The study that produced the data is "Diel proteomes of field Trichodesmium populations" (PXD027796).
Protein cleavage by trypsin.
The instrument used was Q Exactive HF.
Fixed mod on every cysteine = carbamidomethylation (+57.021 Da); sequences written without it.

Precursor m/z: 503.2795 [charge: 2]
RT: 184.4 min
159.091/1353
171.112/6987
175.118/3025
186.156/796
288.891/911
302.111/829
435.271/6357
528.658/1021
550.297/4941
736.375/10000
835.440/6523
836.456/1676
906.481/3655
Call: VAVWDFLR, probability 0.99
Modifications: none; Molecular formula: C49H72N12O11; Calculated monoisotopic mass: 1004.5444 Da; Share of listed intensity explained: 91%; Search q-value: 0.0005; Observed mass: 1004.544 Da; Order taken from the database: F6-L7
Marked peaks: y1 175.118 | y3 435.271 | y4 550.297 | y5 736.375 | y6 835.440 | y7 906.481 | b2 171.112 | internal-WD 302.111 | Imm-W 159.091